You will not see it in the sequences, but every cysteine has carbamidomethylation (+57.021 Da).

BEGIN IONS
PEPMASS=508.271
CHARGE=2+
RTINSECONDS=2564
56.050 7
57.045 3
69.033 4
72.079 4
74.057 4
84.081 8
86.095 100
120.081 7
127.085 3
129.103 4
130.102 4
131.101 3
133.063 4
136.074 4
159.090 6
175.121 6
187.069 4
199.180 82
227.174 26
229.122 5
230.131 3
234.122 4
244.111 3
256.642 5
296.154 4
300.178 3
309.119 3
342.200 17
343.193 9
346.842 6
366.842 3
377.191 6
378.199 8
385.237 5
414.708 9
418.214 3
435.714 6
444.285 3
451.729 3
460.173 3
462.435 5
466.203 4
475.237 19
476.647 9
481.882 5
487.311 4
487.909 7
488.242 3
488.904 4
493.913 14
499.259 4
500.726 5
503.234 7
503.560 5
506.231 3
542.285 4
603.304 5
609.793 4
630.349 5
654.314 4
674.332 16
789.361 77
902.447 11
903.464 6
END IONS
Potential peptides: {"IIDAQGWGR": 0.99}
Chemical formula: C45H70N14O13 | Intensity explained: 60% | Bonds covered: 7 of 8 | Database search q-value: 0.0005 | Measured neutral mass: 1014.527 Da | Order not fixed by the main ion series: W7-G8
Explained peaks: imm. L/I at 86.095 | a(2) at 199.180 | y(7) at 789.361 | b(2) at 227.174 | y(4) at 475.237 | b(3) at 342.200 | y(6) at 674.332 | y(8) at 902.447 | y(1) at 175.121 | imm. W at 159.090 | y(5) at 603.304 | p-18^2 at 499.259 | internal DA at 187.069 | y(8)^2 at 451.729 | y(3) at 418.214

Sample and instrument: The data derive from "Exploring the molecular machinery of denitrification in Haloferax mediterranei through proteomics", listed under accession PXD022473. The sample derives from Haloferax mediterranei ATCC 33500. The sample: strain: R-4 (ATCC 33500); material: membrane fraction (detergent micelles); genotype: wild type; treatment: anaerobic with 50 mM nitrate (denitrifying); time: 6 days anaerobic incubation; medium: 20% salt water with 0.5% yeast extract; extract: Triton X-100 solubilised membrane proteins; method: reversed-phase peptide LC, positive ESI QTOF, Auto MS/MS. Protease: trypsin. Fragmented by CID.